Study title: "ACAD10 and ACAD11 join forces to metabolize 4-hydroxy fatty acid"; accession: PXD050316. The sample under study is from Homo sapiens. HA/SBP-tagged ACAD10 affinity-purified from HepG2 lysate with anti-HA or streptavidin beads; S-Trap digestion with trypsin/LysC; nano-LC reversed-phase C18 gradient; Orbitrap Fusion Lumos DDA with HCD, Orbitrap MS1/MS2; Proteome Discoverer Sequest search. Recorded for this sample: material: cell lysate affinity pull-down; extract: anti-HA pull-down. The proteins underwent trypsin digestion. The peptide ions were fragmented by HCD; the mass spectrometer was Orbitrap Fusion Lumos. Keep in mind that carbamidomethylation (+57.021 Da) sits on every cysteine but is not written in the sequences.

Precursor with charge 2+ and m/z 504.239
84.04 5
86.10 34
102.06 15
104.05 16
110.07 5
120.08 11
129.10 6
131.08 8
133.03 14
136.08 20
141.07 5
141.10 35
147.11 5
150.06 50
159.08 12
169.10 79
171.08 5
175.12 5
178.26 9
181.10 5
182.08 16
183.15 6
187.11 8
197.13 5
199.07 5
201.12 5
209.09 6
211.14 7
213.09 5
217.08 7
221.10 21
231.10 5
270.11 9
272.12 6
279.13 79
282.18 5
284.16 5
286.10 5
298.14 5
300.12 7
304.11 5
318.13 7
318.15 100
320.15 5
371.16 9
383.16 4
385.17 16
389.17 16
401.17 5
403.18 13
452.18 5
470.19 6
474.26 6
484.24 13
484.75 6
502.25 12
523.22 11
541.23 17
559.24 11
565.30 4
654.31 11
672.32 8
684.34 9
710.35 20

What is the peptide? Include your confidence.
  ASETSTIPAM: firm

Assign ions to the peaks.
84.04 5 E-H2O immonium
86.10 34 L/I immonium
102.06 15 E immonium
104.05 16 M immonium
110.07 5 ?
120.08 11 ?
129.10 6 ?
131.08 8 a2
133.03 14 ?
136.08 20 ?
141.07 5 b2-H2O
141.10 35 ?
147.11 5 ?
150.06 50 y1
159.08 12 b2
169.10 79 ?
171.08 5 ?
175.12 5 ?
178.26 9 ?
181.10 5 ?
182.08 16 ?
183.15 6 ?
187.11 8 ?
197.13 5 ?
199.07 5 ?
201.12 5 ?
209.09 6 ?
211.14 7 ?
213.09 5 ?
217.08 7 ?
221.10 21 y2
231.10 5 ?
270.11 9 b3-H2O
272.12 6 ?
279.13 79 ?
282.18 5 internal IPA
284.16 5 ?
286.10 5 ?
298.14 5 ?
300.12 7 internal SET-H2O
304.11 5 ?
318.13 7 internal SET
318.15 100 y3
320.15 5 ?
371.16 9 b4-H2O
383.16 4 ?
385.17 16 ?
389.17 16 b4
401.17 5 ?
403.18 13 ?
452.18 5 ?
470.19 6 ?
474.26 6 ?
484.24 13 ?
484.75 6 ?
502.25 12 ?
523.22 11 ?
541.23 17 ?
559.24 11 b6-H2O
565.30 4 ?
654.31 11 ?
672.32 8 b7-H2O
684.34 9 ?
710.35 20 ?

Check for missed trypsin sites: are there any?
Zero missed sites.

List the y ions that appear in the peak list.
y1, y2 and y3.

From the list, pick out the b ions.
b2 and b4.

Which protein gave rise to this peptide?
Acyl-CoA dehydrogenase family member 10 (ACAD10, Q6JQN1), residues 431 to 440.